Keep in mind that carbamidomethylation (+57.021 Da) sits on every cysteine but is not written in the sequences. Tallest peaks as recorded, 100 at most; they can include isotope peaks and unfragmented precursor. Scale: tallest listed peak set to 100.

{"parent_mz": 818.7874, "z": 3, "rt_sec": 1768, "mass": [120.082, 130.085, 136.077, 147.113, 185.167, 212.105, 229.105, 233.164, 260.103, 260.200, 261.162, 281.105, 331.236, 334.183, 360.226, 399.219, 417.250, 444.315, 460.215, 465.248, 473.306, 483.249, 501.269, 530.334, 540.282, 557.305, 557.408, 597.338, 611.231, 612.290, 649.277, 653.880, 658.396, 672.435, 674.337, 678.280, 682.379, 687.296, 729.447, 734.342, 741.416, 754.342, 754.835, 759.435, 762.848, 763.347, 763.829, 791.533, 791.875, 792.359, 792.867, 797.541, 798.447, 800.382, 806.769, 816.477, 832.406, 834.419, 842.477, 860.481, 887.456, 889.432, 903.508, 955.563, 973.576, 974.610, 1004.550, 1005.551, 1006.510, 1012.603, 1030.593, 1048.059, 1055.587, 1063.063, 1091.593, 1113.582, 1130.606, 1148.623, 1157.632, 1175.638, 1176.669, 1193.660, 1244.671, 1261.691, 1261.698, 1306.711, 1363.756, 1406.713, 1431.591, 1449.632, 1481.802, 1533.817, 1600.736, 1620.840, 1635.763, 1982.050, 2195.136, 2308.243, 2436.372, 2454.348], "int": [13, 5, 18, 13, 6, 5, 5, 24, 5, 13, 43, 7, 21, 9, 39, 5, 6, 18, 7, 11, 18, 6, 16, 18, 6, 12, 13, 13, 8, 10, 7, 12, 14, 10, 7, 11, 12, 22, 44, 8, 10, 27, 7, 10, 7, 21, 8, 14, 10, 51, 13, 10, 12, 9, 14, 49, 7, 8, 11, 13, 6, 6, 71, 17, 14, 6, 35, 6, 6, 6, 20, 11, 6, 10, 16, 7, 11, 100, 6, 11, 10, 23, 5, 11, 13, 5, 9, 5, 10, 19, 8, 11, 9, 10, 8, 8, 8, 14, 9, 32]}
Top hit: FLVLGGATTIGYLGSTSSGDLLAIK (high, 99%)
Modifications: none | Elemental formula: C112H184N26O35 | Monoisotopic mass: 2453.3417 Da | Matched intensity: 60% | Backbone bonds with an ion: 22 of 24 | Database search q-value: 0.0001 | Precursor neutral mass: 2453.340 Da
Peak labels:
y12: 1148.623
y9: 903.508
y8: 816.477
y7: 729.447
b2: 261.162
b3: 360.226
y10: 1004.550
precursor: 2454.348
a2: 233.164
b12: 1193.660
y3: 331.236
b11: 1030.593
b4: 473.306
imm(Y): 136.077
y4: 444.315
b5: 530.334
b10-H2O: 955.563
y11: 1091.593
b24: 2308.243
b10: 973.576
b7: 658.396
y1: 147.113
b9: 860.481
y2: 260.200
y13: 1261.698
y5: 557.408
imm(F): 120.082
y22(2+): 1048.059
b9-H2O: 842.477
y12-H2O: 1130.606
b12-H2O: 1175.638
b16-H2O: 1533.817
b8-H2O: 741.416
y6: 672.435
b8: 759.435
b17-H2O: 1620.840
b14: 1363.756
b23: 2195.136
y15: 1481.802
y21: 1982.050
b11-H2O: 1012.603
y10 M+1: 1005.551
y1-NH3: 130.085
y13-NH3: 1244.671

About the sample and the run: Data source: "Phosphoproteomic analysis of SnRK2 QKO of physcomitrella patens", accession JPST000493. Recorded for this sample: organism: Physcomitrella patens. Proteolysis: trypsin. Instrument of acquisition: TripleTOF 5600.